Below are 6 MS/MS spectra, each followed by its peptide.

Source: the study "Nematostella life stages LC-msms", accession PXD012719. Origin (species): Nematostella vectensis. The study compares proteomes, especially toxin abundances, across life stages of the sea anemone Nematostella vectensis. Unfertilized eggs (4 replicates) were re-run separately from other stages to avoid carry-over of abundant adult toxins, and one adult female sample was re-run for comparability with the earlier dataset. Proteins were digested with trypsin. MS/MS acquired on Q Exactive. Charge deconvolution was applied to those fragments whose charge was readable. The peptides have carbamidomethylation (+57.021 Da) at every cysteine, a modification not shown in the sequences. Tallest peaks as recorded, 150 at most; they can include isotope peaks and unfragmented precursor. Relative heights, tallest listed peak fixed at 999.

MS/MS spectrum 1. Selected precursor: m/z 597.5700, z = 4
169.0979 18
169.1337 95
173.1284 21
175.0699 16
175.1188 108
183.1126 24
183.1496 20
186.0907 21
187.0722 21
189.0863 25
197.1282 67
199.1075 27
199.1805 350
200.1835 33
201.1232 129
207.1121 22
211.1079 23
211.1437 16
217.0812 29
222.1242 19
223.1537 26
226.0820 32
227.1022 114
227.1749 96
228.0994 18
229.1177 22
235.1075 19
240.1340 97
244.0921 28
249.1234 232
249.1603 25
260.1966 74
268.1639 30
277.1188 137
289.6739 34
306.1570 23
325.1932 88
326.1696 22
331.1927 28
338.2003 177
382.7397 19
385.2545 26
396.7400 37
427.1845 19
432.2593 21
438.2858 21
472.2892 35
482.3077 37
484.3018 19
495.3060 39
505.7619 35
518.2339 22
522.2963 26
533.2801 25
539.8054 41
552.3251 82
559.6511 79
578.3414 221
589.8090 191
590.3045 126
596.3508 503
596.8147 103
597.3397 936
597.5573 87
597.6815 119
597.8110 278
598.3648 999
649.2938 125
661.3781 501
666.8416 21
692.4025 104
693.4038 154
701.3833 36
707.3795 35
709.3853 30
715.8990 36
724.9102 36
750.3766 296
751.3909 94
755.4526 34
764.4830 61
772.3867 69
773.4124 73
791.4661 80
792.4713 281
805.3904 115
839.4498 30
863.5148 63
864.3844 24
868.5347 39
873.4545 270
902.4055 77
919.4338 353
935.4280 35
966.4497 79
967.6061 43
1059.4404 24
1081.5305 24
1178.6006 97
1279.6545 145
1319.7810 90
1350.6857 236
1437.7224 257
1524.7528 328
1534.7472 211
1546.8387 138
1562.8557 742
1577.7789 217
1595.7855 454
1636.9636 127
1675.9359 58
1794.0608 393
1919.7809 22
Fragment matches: 268.16 -> int(PVA) | 289.67 -> b6-H2O^2 | 306.16 -> int(PAH) | 325.19 -> b3 | 331.19 -> y5^2 | 338.20 -> b7-H2O^2 | 396.74 -> b8^2 | 432.26 -> b9^2 | 438.29 -> b4 | 495.31 -> b5 | 505.76 -> y8^2 | 518.23 -> int(PAHPD) | 578.34 -> b6-H2O | 589.81 -> y10^2 | 661.38 -> y5 | 666.84 -> y12-H2O^2 | 693.40 -> b7 | 764.48 -> a8 | 792.47 -> b8 | 863.51 -> b9 | 873.45 -> y7 | 1178.60 -> y10 | 1279.65 -> y11 | 1350.69 -> y12 | 1437.72 -> y13 | 1524.75 -> y14 | 1577.78 -> y15-H2O | 1595.79 -> y15
Proposed sequence: RPAIGTPVASSATPAHPDPFNRK
Reliability: 99%
Calculated mass: 2386.2506 Da; Source protein: Serine/threonine protein phosphatase 2A regulatory subunit (NEMVEDRAFT_v1g159439, A7RJB0); Location: 8-30; Species: Nematostella vectensis

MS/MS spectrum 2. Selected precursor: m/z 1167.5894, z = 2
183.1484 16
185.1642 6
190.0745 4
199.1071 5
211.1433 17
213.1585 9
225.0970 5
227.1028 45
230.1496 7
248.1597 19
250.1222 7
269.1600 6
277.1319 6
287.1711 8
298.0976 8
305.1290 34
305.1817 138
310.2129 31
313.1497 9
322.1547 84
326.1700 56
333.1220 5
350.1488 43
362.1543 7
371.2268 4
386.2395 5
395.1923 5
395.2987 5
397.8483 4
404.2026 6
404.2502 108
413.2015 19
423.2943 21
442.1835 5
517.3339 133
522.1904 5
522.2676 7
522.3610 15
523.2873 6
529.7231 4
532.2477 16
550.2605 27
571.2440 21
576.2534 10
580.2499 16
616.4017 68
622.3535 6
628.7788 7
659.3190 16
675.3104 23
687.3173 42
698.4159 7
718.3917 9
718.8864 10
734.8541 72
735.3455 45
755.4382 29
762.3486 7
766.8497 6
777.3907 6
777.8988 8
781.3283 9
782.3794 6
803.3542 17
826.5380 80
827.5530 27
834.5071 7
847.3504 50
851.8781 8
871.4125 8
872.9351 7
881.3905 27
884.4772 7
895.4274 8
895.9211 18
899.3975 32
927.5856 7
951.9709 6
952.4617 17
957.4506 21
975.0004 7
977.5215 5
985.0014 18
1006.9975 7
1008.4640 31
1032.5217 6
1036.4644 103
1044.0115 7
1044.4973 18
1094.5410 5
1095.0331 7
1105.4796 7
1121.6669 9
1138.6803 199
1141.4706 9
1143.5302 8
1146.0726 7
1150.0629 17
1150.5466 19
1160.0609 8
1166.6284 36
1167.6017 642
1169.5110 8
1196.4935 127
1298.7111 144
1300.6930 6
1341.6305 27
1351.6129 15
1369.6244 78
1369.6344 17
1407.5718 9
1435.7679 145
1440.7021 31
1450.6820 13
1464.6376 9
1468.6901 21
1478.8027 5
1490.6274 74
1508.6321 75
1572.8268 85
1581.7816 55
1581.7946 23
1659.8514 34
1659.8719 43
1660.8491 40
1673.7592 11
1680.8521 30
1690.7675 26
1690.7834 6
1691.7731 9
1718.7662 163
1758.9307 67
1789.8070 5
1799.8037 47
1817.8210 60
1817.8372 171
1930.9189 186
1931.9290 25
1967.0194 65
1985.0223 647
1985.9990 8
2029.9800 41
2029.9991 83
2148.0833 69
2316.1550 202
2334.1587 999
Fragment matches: 183.15 -> int(PI-CO) | 185.16 -> int(IV-CO) | 199.11 -> int(TP) | 211.14 -> int(PI) | 213.16 -> int(IV) | 225.10 -> int(SH) | 227.10 -> int(PE) | 230.15 -> y2-H2O | 248.16 -> y2 | 287.17 -> y3-H2O | 298.10 -> int(HC) | 305.18 -> y3 | 310.21 -> int(PIV) | 313.15 -> int(PNT) | 322.15 -> a2 | 326.17 -> int(PEV) | 350.15 -> b2 | 362.15 -> int(SHH) | 371.23 -> int(LVGT) | 386.24 -> y4-H2O | 404.25 -> y4 | 413.20 -> int(PEVS) | 423.29 -> int(PIVL) | 517.33 -> y5 | 522.19 -> int(SHHC) | 522.36 -> int(PIVLV) | 523.29 -> int(PNTPI) | 550.26 -> int(PEVSH) | 616.40 -> y6 | 622.35 -> int(PNTPIV) | 675.31 -> b5 | 687.32 -> int(PEVSHH) | 718.39 -> y13^2 | 762.35 -> b6 | 803.35 -> b13^2 | 826.54 -> y8 | 871.41 -> a7 | 881.39 -> b7-H2O | 899.40 -> b7 | 927.59 -> y9 | 957.45 -> b16-NH3^2 | 1008.46 -> a8 | 1036.46 -> b8 | 1044.01 -> b18^2 | 1094.54 -> b19^2 | 1095.03 -> b19^2 iso1 | 1138.68 -> y11 | 1196.49 -> b9 | 1298.71 -> y12 | 1435.77 -> y13 | 1490.63 -> b12-H2O | 1508.63 -> b12 | 1572.83 -> y14 | 1659.87 -> y15 | 1690.77 -> a14 | 1691.77 -> a14 iso1 | 1718.77 -> b14 | 1758.93 -> y16 | 1817.84 -> b15 | 1930.92 -> b16 | 1931.93 -> b16 iso1 | 1967.02 -> y18-H2O | 1985.02 -> y18 | 2030.00 -> b17 | 2148.08 -> y19 | 2334.16 -> precursor
Proposed sequence: WYPEVSHHCPNTPIVLVGTK
Reliability: 99%
Calculated mass: 2333.1627 Da; Source protein: Ras-related C3 botulinum toxin substrate 1 (NEMVEDRAFT_v1g244319, A7SCK6); Location: 97-116; Species: Nematostella vectensis

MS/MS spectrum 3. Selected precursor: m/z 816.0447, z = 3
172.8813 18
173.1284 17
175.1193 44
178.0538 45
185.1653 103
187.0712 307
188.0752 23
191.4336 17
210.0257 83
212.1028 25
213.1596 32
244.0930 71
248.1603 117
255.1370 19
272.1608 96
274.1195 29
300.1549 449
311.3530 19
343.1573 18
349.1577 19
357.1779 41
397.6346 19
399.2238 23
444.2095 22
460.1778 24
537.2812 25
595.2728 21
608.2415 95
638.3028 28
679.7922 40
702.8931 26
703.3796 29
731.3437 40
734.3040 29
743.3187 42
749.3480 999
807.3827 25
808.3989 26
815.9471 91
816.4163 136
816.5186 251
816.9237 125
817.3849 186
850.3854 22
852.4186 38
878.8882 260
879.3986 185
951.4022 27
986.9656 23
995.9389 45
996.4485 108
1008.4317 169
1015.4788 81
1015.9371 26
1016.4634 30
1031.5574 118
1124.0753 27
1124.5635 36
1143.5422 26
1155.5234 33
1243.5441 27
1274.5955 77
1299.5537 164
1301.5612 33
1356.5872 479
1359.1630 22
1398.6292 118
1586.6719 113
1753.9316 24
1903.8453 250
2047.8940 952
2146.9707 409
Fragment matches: 185.17 -> int(IV-CO) | 187.07 -> b2 | 188.08 -> b2 iso1 | 212.10 -> int(PN) | 213.16 -> int(IV) | 248.16 -> y2 | 272.16 -> a3 | 300.15 -> b3 | 399.22 -> b4 | 595.27 -> y5 | 608.24 -> int(PNHGSD) | 731.34 -> y7-H2O | 734.30 -> y14-H2O^2 | 743.32 -> y14^2 | 749.35 -> y7 | 850.39 -> y16^2 | 878.89 -> y17^2 | 951.40 -> y9 | 995.94 -> y19^2 | 1008.43 -> y10 | 1015.94 -> y20-NH3^2 | 1356.59 -> y13 | 1586.67 -> y15 | 1903.85 -> y18 | 2047.89 -> y20 | 2146.97 -> y21
Proposed sequence: GEIVGSFGLTEPNHGSDPGSMETK
Reliability: 99%
Calculated mass: 2445.1118 Da; Source protein: glutaryl-CoA dehydrogenase (ETF) (NEMVEDRAFT_v1g159736, A7RKC0); Location: 106-129; Species: Nematostella vectensis

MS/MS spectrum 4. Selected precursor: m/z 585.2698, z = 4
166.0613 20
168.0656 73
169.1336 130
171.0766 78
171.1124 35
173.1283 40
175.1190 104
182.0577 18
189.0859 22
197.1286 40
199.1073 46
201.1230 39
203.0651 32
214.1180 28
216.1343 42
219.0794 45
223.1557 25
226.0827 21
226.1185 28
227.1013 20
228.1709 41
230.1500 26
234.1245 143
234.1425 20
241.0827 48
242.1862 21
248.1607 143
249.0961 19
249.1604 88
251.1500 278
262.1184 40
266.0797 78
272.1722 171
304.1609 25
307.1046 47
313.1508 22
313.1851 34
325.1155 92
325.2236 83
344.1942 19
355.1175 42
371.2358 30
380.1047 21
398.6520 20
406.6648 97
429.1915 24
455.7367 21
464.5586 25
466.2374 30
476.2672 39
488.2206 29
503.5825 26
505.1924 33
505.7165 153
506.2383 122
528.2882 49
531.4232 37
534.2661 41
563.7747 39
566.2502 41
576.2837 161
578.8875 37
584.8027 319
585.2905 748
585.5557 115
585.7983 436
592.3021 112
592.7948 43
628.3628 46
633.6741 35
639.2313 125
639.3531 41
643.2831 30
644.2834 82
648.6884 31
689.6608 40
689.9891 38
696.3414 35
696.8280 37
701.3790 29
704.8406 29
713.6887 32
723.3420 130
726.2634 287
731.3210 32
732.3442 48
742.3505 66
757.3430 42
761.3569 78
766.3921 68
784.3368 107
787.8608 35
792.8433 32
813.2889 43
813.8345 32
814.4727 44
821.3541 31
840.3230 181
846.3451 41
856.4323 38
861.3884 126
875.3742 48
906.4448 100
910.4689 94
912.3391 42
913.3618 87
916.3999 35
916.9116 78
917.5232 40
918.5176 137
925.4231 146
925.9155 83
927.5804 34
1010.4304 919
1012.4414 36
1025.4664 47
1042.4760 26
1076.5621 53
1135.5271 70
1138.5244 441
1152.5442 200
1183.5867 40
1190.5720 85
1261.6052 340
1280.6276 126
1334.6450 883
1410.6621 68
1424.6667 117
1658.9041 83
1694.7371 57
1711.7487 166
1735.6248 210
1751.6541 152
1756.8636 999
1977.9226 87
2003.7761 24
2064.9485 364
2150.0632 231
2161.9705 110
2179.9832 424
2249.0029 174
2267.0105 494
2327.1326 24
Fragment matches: 169.13 -> int(PV-CO) | 197.13 -> int(PV) | 199.11 -> int(EP-CO) | 203.07 -> int(SD) | 216.13 -> int(SK) | 227.10 -> int(EP) | 228.17 -> int(VK) | 230.15 -> y2-H2O | 248.16 -> y2 | 325.22 -> int(PVK) | 344.19 -> int(SKQ) | 429.19 -> b8-H2O^2 | 505.19 -> int(PEYD) | 505.72 -> y8^2 | 506.24 -> y4 | 704.84 -> b13-NH3^2 | 723.34 -> y12-H2O^2 | 731.32 -> b19^3 | 732.34 -> y12^2 | 784.34 -> y6 | 787.86 -> y13-H2O^2 | 861.39 -> y14^2 | 875.37 -> b8 | 916.40 -> y15-H2O^2 | 916.91 -> b16^2 | 925.42 -> y15^2 | 1010.43 -> y8 | 1138.52 -> y9 | 1334.65 -> y11 | 1977.92 -> y16 | 2064.95 -> y17 | 2161.97 -> y18-H2O | 2179.98 -> y18 | 2249.00 -> y19-H2O | 2267.01 -> y19
Proposed sequence: ASDSKQEEEPVKPEYDEETK
Reliability: 99%
Calculated mass: 2337.0496 Da; Source protein: Glucosidase 2 subunit beta (NEMVEDRAFT_v1g245724, A7SJQ2); Location: 355-374; Species: Nematostella vectensis

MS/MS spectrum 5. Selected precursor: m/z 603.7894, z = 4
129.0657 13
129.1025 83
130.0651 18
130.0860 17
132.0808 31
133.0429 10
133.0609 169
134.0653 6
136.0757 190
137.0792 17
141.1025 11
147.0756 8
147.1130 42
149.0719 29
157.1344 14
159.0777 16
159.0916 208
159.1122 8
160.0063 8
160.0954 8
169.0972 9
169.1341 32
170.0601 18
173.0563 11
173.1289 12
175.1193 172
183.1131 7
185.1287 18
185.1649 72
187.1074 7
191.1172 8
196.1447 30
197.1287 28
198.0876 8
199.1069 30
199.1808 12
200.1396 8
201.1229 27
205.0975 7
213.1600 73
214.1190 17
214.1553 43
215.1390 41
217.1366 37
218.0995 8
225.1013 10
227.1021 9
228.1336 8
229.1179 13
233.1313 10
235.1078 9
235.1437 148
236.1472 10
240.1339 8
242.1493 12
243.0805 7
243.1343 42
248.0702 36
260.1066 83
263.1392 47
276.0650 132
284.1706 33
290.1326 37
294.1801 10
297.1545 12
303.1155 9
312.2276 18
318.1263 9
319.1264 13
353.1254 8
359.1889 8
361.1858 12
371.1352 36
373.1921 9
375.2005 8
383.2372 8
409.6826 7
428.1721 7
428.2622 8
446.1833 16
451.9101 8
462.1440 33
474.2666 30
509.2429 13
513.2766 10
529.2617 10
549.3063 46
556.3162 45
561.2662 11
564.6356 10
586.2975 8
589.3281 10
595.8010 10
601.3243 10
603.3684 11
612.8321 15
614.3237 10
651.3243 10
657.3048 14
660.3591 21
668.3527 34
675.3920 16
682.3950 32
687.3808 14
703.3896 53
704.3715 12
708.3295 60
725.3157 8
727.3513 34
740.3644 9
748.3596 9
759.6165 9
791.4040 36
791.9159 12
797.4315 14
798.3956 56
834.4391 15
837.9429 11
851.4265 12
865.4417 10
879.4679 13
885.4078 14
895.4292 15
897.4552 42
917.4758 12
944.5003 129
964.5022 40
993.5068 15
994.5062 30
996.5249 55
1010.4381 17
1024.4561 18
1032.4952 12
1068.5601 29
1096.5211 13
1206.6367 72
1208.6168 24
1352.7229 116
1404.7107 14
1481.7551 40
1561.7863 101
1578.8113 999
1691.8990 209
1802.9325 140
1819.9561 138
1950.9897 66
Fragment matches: 133.04 -> immonium C(cam) | 157.13 -> int(LA-CO) | 159.09 -> immonium W | 160.10 -> immonium W iso1 | 175.12 -> y1 | 185.13 -> int(LA) | 185.16 -> int(VL-CO) | 199.11 -> int(PE-CO) | 213.16 -> int(VL) | 214.12 -> int(NV) | 214.16 -> int(QL-CO) | 227.10 -> int(PE) | 242.15 -> int(QL) | 248.07 -> a2 | 260.11 -> int(MQ) | 276.07 -> b2 | 290.13 -> int(WM-CO) | 318.13 -> int(WM) | 361.19 -> y3 | 373.19 -> int(MQL) | 446.18 -> int(WMQ) | 462.14 -> b3 | 474.27 -> y4 | 556.32 -> y5-NH3 | 564.64 -> y14^3 | 612.83 -> y10^2 | 668.35 -> y11-NH3^2 | 687.38 -> y6 | 708.33 -> b17^3 | 834.44 -> y7 | 837.94 -> y14-NH3^2 | 1068.56 -> y9 | 1206.64 -> y10-H2O | 1352.72 -> y11 | 1481.76 -> y12 | 1561.79 -> y13-NH3 | 1578.81 -> y13 | 1691.90 -> y14 | 1802.93 -> y15-NH3 | 1819.96 -> y15 | 1950.99 -> y16
Proposed sequence: DCWMQLPEQRPHFNVLADR
Reliability: 99%
Calculated mass: 2411.1263 Da; Source protein: Protein kinase domain-containing protein (NEMVEDRAFT_v1g94990, A7RVU0); Location: 297-315; Species: Nematostella vectensis

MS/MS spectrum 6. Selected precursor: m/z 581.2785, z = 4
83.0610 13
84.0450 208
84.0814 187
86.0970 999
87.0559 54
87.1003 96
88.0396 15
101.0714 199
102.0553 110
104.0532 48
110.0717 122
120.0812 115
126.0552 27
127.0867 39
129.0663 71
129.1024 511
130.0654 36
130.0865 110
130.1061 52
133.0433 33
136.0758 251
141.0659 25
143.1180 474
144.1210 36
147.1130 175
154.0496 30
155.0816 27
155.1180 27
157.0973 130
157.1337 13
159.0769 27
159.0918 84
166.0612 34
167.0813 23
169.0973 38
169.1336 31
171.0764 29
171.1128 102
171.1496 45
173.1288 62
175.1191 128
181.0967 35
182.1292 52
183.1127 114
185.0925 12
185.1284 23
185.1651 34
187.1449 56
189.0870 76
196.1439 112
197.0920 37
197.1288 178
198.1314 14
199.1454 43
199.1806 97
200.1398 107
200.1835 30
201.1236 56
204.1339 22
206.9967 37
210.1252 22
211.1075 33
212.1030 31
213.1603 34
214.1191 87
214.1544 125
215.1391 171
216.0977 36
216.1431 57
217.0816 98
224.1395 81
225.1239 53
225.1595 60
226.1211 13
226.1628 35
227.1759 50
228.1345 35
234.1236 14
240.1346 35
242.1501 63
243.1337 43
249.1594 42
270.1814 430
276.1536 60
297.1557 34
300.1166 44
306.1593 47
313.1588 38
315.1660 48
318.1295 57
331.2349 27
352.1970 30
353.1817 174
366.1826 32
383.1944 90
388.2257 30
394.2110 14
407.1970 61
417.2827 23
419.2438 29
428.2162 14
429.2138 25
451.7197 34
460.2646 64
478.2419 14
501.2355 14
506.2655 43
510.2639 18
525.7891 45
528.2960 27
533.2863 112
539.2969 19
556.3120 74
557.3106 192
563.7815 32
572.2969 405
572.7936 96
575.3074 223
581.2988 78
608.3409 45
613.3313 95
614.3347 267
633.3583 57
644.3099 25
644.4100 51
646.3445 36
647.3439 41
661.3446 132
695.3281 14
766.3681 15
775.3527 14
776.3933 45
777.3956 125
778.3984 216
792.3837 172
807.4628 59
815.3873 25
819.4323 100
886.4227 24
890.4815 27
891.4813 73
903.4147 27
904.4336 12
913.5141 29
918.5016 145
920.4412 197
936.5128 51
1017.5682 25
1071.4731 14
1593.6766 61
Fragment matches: 84.05 -> immonium E-H2O | 84.08 -> immonium K-NH3 | 86.10 -> immonium L/I | 87.10 -> immonium L/I iso1 | 101.07 -> immonium Q | 102.06 -> immonium E | 104.05 -> immonium M | 110.07 -> immonium H | 129.10 -> y1-H2O | 130.09 -> y1-NH3 | 130.11 -> y1-H2O iso1 | 133.04 -> immonium C(cam) | 136.08 -> immonium Y | 143.12 -> a2 | 144.12 -> a2 iso1 | 147.11 -> y1 | 171.11 -> b2 | 240.13 -> b3-H2O | 276.15 -> y2 | 300.12 -> int(SET-H2O) | 318.13 -> int(SET) | 366.18 -> y6-NH3^2 | 407.20 -> y3 | 506.27 -> y4 | 1071.47 -> y8 | 1593.68 -> y12
Proposed sequence: GLSETLKPCHQYCLEVMEK
Reliability: 90%
Calculated mass: 2321.0854 Da; Source protein: Glypican-5 (NEMVEDRAFT_v1g134347, A7SVQ0); Location: 156-174; Species: Nematostella vectensis